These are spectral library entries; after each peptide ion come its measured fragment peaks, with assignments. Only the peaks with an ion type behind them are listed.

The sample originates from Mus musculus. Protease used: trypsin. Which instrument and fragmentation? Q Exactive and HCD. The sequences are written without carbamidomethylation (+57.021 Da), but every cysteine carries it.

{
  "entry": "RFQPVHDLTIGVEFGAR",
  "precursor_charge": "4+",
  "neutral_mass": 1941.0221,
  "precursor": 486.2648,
  "ions": [[158.092, 5, "y1-NH3"], [175.119, 38, "y1"], [215.139, 6, "int. LT"], [225.627, 6, "y4^2+"], [246.157, 8, "y2"], [286.152, 7, "y3-NH3"], [303.177, 60, "y3"], [383.210, 7, "b6^2+"], [432.232, 9, "b3"], [440.725, 92, "b7^2+"], [450.246, 73, "y4"], [497.266, 32, "b8^2+"], [538.784, 100, "b9-H2O^2+"], [547.791, 56, "b9^2+"], [561.279, 29, "y5-H2O"], [579.289, 64, "y5"], [595.320, 6, "b10-H2O^2+"], [600.361, 9, "a5"], [623.838, 6, "b11-H2O^2+"], [628.358, 29, "b5"], [632.845, 57, "b11^2+"], [765.413, 26, "b6"], [880.449, 8, "b7"]]
}
ID confidence: near certain

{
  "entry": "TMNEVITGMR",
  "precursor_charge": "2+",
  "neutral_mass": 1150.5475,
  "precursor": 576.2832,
  "ions": [[84.045, 15, "imm E-H2O"], [86.097, 78, "imm L/I"], [87.056, 19, "imm N"], [104.054, 13, "imm M"], [175.120, 38, "y1"], [205.101, 88, "a2"], [226.083, 10, "int. NE-H2O"], [233.096, 20, "b2"], [244.093, 18, "int. NE"], [343.160, 13, "int. NEV"], [363.182, 11, "y3"], [464.229, 34, "y4"], [676.379, 35, "y6"], [805.426, 16, "y7"], [919.466, 100, "y8"]]
}
ID confidence: near certain

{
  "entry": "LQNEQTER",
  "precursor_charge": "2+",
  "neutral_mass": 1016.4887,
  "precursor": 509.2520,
  "ions": [[84.045, 9, "imm E-H2O"], [86.097, 100, "imm L/I"], [101.071, 16, "imm Q"], [102.055, 7, "imm E"], [158.093, 1, "y1-NH3"], [175.119, 18, "y1"], [214.155, 4, "a2"], [225.123, 13, "b2-NH3"], [226.082, 3, "int. NE-H2O"], [242.150, 28, "b2"], [243.110, 1, "int. QN"], [244.093, 1, "int. NE"], [304.162, 5, "y2"], [356.193, 3, "b3"], [372.150, 1, "int. QNE"], [405.209, 9, "y3"], [443.705, 15, "y7-H2O^2+"], [444.197, 6, "y7-NH3^2+"], [452.709, 1, "y7^2+"], [500.741, 3, "prec-NH3^2+"], [515.258, 1, "y4-H2O"], [516.243, 3, "y4-NH3"], [533.268, 12, "y4"], [662.307, 10, "y5"], [758.344, 3, "y6-H2O"], [759.328, 9, "y6-NH3"], [776.353, 71, "y6"], [887.385, 14, "y7-NH3"], [904.406, 6, "y7"]]
}
ID confidence: near certain